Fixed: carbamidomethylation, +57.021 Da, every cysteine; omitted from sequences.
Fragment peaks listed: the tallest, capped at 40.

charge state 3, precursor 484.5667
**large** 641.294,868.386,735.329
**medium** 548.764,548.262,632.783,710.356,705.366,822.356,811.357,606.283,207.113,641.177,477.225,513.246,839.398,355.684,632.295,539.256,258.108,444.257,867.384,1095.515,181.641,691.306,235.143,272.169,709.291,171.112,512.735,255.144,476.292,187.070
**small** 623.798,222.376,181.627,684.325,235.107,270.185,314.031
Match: AVGEAANEHETAPR
Confidence: 0.99
Alternatives: none in contention
Molecular formula: C59H94N20O23
Calculated mass: 1450.6801 Da
Share of listed intensity explained: 49%
Bond coverage: 8 of 13
Residues the ladder does not order: A1-V2, G3-E4, H9-E10, T11-A12, P13-R14
Ion assignments:
171.112,b2
187.070,internal GE
255.144,y2-NH3
258.108,internal GEA
272.169,y2
355.684,y6(2+)
444.257,y4
477.225,y8(2+)
512.735,y9(2+)
539.256,y10-H2O(2+)
548.262,y10(2+)
548.764,y10(2+) isotope
632.295,y12-H2O(2+)
632.783,y12-NH3(2+)
641.294,y12(2+)
710.356,y6
839.398,y7
1095.515,y10

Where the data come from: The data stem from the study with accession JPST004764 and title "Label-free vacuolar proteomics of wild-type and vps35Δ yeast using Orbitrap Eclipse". The specimen is from Saccharomyces cerevisiae. Sample details: strain: BY4741; material: isolated vacuoles; genotype: wild type; time: stationary phase. The proteins underwent trypsin digestion. Acquisition details: instrument Orbitrap Eclipse, fragmentation HCD.